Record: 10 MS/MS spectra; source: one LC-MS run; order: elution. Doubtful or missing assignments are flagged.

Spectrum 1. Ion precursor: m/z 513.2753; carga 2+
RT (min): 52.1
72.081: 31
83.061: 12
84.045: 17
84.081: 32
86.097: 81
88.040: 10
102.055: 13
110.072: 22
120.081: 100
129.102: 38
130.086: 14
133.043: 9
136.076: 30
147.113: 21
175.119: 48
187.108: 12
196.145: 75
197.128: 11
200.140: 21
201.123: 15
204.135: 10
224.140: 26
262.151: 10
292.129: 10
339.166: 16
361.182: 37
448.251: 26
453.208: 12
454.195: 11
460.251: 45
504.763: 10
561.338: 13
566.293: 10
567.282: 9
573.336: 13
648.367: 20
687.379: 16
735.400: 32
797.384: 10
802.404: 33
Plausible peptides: no confident match

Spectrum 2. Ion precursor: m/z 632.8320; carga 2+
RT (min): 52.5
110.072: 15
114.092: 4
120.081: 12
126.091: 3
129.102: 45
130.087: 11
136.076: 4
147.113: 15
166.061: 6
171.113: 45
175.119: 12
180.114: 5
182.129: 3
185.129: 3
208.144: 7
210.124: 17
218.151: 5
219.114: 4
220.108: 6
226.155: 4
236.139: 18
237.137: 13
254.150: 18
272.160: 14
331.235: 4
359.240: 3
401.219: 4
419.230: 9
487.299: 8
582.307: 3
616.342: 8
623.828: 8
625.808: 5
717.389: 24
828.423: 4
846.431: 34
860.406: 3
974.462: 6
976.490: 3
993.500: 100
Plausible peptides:
- TK[Acetyl]FETEQALR | fair, 70%
- [Acetyl]-TKFETEQALR | speculative, 20%
Peaks accounted for (top candidate): 120.08 is imm. F | 126.09 is imm. K(ac)-NH3 | 175.12 is y(1) | 185.13 is internal-AL | 254.15 is b(2)-H2O | 272.16 is b(2) | 359.24 is y(3) | 401.22 is b(3)-H2O | 419.23 is b(3) | 487.30 is y(4) | 582.31 is y(9)(2+) | 616.34 is y(5) | 623.83 is parent-H2O(2+) | 717.39 is y(6) | 828.42 is y(7)-H2O | 846.43 is y(7) | 993.50 is y(8)

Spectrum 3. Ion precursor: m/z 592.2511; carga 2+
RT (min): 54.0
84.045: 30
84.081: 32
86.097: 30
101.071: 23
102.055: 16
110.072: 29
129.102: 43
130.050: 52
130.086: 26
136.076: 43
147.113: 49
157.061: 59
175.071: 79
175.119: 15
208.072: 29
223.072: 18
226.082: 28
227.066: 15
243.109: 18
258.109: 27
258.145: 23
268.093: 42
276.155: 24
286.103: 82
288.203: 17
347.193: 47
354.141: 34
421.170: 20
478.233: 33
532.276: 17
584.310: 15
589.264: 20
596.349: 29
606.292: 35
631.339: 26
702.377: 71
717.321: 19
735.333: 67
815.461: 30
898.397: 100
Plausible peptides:
- [Acetyl]-DQYEQMAEK | good, 85%
Peaks accounted for: 84.05 is imm. E-H2O | 84.08 is imm. K-NH3 | 101.07 is imm. Q | 102.06 is imm. E | 129.10 is y(1)-H2O | 130.05 is a(1) | 130.09 is y(1)-NH3 | 136.08 is imm. Y | 147.11 is y(1) | 258.11 is a(2) | 258.15 is y(2)-H2O | 268.09 is b(2)-H2O | 276.16 is y(2) | 286.10 is b(2) | 347.19 is y(3) | 421.17 is a(3) | 478.23 is y(4) | 589.26 is y(5)-NH3 | 606.29 is y(5) | 717.32 is y(6)-H2O | 735.33 is y(6) | 898.40 is y(7)

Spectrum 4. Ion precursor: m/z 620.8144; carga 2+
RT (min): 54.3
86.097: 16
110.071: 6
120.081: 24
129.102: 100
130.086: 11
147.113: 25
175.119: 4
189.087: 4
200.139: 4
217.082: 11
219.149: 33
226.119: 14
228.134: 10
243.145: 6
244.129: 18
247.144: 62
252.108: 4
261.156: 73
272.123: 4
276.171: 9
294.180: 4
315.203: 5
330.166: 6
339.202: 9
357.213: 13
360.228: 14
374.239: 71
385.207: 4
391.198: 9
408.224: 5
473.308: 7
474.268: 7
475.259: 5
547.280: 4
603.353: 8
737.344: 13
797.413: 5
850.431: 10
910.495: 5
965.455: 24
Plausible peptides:
- FKDLGE[Methyl]ENFK | tentative, 45%
- FKDLGEE[Methyl]NFK | tentative, 45%
Peaks accounted for (top candidate): 86.10 is imm. L/I | 120.08 is imm. F | 129.10 is y(1)-H2O | 130.09 is y(1)-NH3 | 147.11 is y(1) | 276.17 is b(2) | 294.18 is y(2) | 357.21 is internal-KDL | 391.20 is b(3) | 408.22 is y(3) | 547.28 is y(9)(2+) | 737.34 is y(6) | 850.43 is y(7) | 965.46 is y(8)

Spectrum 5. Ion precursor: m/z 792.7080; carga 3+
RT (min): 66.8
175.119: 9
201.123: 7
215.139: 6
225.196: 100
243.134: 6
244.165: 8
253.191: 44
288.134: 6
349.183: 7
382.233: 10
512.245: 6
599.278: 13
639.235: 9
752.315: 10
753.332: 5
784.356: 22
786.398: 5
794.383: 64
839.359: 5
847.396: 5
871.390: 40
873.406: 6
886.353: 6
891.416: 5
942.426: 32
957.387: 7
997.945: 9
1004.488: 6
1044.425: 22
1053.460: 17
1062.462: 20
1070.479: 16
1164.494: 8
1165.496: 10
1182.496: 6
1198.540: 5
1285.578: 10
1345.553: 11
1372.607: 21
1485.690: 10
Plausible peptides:
- [Delta:H(2)C(2)]-LLEGEDAHLSSQQASGQSYSSR | good, 85%
Peaks accounted for: 175.12 is y(1) | 201.12 is internal-LS | 215.14 is internal-LE-CO | 225.20 is a(2) | 243.13 is internal-LE | 253.19 is b(2) | 349.18 is y(3) | 382.23 is b(3) | 512.25 is y(4) | 599.28 is y(5) | 784.36 is y(7) | 847.40 is y(16)(2+) | 871.39 is y(8) | 873.41 is b(8)-H2O | 891.42 is b(8) | 942.43 is y(9) | 997.95 is y(19)(2+) | 1053.46 is y(10)-NH3 | 1062.46 is y(20)(2+) | 1070.48 is y(10) | 1198.54 is y(11) | 1285.58 is y(12) | 1372.61 is y(13) | 1485.69 is y(14)

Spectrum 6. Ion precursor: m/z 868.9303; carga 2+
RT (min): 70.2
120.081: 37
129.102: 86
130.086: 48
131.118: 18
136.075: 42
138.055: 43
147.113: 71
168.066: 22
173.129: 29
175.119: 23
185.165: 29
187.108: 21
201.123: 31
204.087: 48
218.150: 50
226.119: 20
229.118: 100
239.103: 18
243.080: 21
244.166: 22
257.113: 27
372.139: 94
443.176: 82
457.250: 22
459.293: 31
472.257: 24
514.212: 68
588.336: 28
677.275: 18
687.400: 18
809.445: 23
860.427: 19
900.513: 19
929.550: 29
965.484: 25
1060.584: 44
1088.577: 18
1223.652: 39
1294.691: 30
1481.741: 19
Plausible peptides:
- [Acetyl]-DVDAAYMNKVELQAK | good, 90%
Peaks accounted for: 129.10 is y(1)-H2O | 130.09 is y(1)-NH3 | 136.08 is imm. Y | 147.11 is y(1) | 201.12 is y(2)-NH3 | 218.15 is y(2) | 229.12 is a(2) | 239.10 is b(2)-H2O | 257.11 is b(2) | 372.14 is b(3) | 443.18 is b(4) | 459.29 is y(4) | 514.21 is b(5) | 588.34 is y(5) | 677.28 is b(6) | 687.40 is y(6) | 860.43 is parent-NH3(2+) | 929.55 is y(8) | 1060.58 is y(9) | 1223.65 is y(10) | 1294.69 is y(11)

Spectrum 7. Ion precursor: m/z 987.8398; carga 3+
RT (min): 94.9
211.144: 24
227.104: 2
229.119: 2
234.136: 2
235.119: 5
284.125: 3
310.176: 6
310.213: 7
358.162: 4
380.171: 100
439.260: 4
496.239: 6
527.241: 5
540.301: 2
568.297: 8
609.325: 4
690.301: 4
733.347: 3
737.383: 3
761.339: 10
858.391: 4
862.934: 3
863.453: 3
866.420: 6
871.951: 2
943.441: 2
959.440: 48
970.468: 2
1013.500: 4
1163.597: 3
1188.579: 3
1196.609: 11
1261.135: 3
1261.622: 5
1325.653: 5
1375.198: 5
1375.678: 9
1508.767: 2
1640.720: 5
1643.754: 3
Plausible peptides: not identified

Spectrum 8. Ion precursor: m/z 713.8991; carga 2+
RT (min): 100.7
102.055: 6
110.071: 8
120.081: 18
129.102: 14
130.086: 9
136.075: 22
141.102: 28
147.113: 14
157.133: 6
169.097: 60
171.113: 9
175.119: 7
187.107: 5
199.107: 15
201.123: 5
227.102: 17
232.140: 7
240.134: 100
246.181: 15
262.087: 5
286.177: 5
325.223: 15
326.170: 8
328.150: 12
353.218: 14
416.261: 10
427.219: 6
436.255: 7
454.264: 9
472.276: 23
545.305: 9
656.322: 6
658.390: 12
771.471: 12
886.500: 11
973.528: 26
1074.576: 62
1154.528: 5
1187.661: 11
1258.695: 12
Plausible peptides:
- [Delta:H(2)C(2)]-AAAITSDILEALGR | good, 85%
Peaks accounted for: 102.06 is imm. E | 141.10 is a(2) | 169.10 is b(2) | 171.11 is internal-LG | 175.12 is y(1) | 232.14 is y(2) | 240.13 is b(3) | 286.18 is internal-AIT | 325.22 is a(4) | 353.22 is b(4) | 416.26 is y(4) | 436.26 is b(5)-H2O | 454.26 is b(5) | 545.31 is y(5) | 656.32 is b(7) | 658.39 is y(6) | 771.47 is y(7) | 886.50 is y(8) | 973.53 is y(9) | 1074.58 is y(10) | 1187.66 is y(11) | 1258.70 is y(12)

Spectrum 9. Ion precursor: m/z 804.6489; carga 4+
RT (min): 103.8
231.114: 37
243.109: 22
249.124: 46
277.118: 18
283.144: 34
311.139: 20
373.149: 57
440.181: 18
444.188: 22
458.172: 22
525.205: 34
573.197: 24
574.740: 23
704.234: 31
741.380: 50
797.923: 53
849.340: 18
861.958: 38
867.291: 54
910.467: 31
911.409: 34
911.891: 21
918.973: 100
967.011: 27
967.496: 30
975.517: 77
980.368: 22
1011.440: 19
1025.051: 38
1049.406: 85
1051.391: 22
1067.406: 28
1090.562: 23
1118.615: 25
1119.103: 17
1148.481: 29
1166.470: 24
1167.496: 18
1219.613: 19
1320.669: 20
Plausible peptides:
- MPC[Carbamidomethyl]AEDYLSVVLNQLC[Carbamidomethyl]VLHEK[Trimethyl]TPVSDR | speculative, 30%
Peaks accounted for: 704.23 is b(6) | 867.29 is b(7) | 910.47 is y(15)-H2O(2+) | 967.01 is y(16)-H2O(2+) | 967.50 is y(16)-NH3(2+) | 980.37 is b(8) | 1049.41 is b(9)-H2O | 1067.41 is b(9) | 1118.62 is y(19)(2+) | 1148.48 is b(10)-H2O | 1166.47 is b(10)

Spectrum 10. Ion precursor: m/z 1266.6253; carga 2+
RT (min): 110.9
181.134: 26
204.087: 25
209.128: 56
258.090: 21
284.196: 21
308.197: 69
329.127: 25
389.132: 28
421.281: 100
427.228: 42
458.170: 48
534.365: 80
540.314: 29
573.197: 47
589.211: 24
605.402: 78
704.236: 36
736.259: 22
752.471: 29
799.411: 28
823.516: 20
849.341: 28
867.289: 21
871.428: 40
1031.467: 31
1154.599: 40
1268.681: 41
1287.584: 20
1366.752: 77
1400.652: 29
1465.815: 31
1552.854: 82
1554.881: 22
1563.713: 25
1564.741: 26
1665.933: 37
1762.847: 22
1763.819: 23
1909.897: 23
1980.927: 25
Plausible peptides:
- MPC[Carbamidomethyl]AEDYLSVVLNQLC[Carbamidomethyl]VLHE[Methyl]K | good, 85%
Peaks accounted for: 329.13 is internal-PC[Carbamidomethyl]A | 389.13 is b(3) | 427.23 is y(3) | 458.17 is internal-PC[Carbamidomethyl]AE | 540.31 is y(4) | 573.20 is internal-PC[Carbamidomethyl]AED | 589.21 is b(5) | 704.24 is b(6) | 736.26 is internal-PC[Carbamidomethyl]AEDY | 799.41 is y(6) | 1154.60 is y(9) | 1366.75 is y(11) | 1465.82 is y(12) | 1552.85 is y(13) | 1665.93 is y(14)

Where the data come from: Sample: Homo sapiens. Human fingertip amputations were treated with a silicone finger cap with a reservoir from which wound fluid was collected at regular intervals during regeneration. Wound fluid proteomes were profiled by gel-based LC-MS/MS to characterize four clinically defined regeneration phases (coagulation, hypergranulation, proliferation, epithelialization). Each wound fluid sample was separated on a gel and cut into several regions that were measured separately. Wound fluid proteins separated by gel; gel regions excised, reduced, alkylated, in-gel trypsin digested; retention time peptide standards spiked; nano-LC with trap column, 90 min gradient; Q Exactive HF data-dependent acquisition, label-free. Experimental condition: material: wound fluid; clinical group: fingertip amputation wound; treatment: silicone finger cap. Peptides were generated by digestion with trypsin. The mass spectrometer was Q Exactive HF.